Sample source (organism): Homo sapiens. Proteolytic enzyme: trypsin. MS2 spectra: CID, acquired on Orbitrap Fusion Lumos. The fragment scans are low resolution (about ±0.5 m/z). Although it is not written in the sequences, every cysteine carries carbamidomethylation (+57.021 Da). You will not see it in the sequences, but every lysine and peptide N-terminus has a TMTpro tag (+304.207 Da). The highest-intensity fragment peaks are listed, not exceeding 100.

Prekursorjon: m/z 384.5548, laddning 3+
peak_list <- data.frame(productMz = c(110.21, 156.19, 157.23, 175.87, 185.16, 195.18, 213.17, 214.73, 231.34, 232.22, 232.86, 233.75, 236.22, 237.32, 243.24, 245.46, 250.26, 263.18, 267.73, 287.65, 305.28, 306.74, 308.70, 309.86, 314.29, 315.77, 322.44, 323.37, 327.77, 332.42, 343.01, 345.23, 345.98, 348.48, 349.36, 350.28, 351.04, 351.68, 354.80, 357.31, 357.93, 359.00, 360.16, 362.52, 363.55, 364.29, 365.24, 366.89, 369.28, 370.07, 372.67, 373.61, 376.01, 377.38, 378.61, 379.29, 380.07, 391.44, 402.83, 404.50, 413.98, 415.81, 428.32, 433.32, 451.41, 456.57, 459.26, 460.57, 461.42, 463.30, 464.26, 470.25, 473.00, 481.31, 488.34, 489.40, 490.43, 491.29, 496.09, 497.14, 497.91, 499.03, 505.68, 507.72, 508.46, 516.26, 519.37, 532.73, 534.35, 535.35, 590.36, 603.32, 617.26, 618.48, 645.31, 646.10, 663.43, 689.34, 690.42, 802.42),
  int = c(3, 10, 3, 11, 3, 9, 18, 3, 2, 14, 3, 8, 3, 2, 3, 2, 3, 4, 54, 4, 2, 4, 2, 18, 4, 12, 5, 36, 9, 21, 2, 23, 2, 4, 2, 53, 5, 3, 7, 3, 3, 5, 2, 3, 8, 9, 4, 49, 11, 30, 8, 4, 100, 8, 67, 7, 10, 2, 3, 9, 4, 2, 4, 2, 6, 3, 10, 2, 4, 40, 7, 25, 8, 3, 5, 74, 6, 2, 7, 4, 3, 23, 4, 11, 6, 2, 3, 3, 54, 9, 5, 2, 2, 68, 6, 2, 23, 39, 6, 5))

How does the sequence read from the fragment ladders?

Since the precursor at m/z 384.5548 has charge 3+, its neutral mass is 1150.643 Da.

y-ion series, C-terminus onward, starting at 19.018 (water plus a proton):
y1 156.19: +137.17 = H
y2 213.17: +56.98 = G
y3 350.28: +137.11 = H
y4 463.30: +113.02 = L/I
y5 534.35: +71.05 = A
y6 663.43: +129.08 = E
Intact peptide (MH+) less the final y ion: 488.22 = a gap that could be A + L/I, or P + S, after taking off the terminal +304.21

b series | from N-terminus | start H+ (1.007):
b2 489.40: +488.39 = a gap that could be A + L/I, or P + S, after taking off the terminal +304.21
b3 618.48: +129.08 = E
b4 689.34: +70.86 = A

These singly charged ions give only part of the sequence: [488.39 Da]EALHGH. L is written for L/I.

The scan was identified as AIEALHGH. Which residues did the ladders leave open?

(tmtpro)-AI accounts for the 488.39 gap (calc. 488.328).
Calculated mass 1150.642 Da; observed 1150.643 Da.

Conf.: 0.99
Fragment ions:
| m/z | ion |
|---|---|
| 110.21 | H immonium |
| 156.19 | y1 |
| 175.87 | y3^2+ |
| 195.18 | y2-18 |
| 213.17 | y2 |
| 232.22 | y4^2+ |
| 267.73 | y5^2+ |
| 309.86 | b3^2+ |
| 323.37 | y6-18^2+ |
| 332.42 | y6^2+ |
| 345.23 | b4^2+ |
| 350.28 | y3 |
| 378.61 | prec-18^3+ |
| 463.30 | y4 |
| 464.26 | y4 M+1 |
| 470.25 | b6^2+ |
| 489.40 | b2 |
| 490.43 | b2 M+1 |
| 499.03 | b7^2+ |
| 534.35 | y5 |
| 535.35 | y5 M+1 |
| 618.48 | b3 |
| 663.43 | y6 |
| 689.34 | b4 |
| 690.42 | b4 M+1 |